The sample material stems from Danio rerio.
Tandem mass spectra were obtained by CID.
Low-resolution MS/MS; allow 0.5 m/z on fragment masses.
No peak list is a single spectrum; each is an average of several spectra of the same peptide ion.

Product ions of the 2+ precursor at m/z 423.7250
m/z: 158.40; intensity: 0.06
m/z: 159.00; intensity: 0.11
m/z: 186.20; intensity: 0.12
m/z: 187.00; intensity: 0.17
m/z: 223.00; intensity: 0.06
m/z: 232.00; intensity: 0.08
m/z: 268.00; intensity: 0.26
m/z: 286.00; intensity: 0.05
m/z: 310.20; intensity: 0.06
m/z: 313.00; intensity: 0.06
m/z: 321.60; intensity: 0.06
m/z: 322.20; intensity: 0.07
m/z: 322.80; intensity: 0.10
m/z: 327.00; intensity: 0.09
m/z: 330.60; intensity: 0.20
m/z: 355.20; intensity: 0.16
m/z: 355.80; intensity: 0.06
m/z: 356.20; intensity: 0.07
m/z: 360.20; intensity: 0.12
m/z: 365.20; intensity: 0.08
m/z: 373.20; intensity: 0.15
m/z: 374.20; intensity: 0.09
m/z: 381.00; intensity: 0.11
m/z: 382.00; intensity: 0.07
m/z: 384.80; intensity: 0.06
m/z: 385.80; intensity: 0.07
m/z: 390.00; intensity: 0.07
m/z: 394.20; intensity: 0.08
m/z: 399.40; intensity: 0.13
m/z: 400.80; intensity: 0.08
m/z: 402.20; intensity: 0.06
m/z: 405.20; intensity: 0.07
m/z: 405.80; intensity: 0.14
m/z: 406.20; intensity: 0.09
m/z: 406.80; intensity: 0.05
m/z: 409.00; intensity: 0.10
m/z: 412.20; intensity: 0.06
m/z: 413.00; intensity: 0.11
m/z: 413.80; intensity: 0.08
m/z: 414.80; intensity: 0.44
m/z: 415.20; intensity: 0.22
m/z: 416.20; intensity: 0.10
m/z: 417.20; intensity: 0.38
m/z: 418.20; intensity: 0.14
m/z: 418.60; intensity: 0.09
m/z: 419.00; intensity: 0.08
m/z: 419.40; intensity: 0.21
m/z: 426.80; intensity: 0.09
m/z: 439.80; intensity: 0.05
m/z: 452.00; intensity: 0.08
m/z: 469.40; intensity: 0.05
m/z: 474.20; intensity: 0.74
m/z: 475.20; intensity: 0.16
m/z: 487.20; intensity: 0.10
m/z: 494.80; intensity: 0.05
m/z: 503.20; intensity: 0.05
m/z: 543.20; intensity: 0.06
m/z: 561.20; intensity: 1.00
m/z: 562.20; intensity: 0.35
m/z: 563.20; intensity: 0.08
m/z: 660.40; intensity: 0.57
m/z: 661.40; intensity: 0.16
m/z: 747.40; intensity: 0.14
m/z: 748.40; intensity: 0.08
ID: VSVSGGGAGR, firm
Identified fragments: 561.20: y7, 474.20: y6, 660.40: y8, 414.80: parent-H2O++, 417.20: y5, 562.20: y7 iso1, 187.00: b2, 355.20: b4-H2O, 661.40: y8 iso1, 475.20: y6 iso1, 373.20: b4, 418.20: y5 iso1, 747.40: y9, 360.20: y4, 487.20: b6, 748.40: y9 iso1, 232.00: y2, 543.20: y7-H2O, 412.20: b5-H2O, 402.20: a5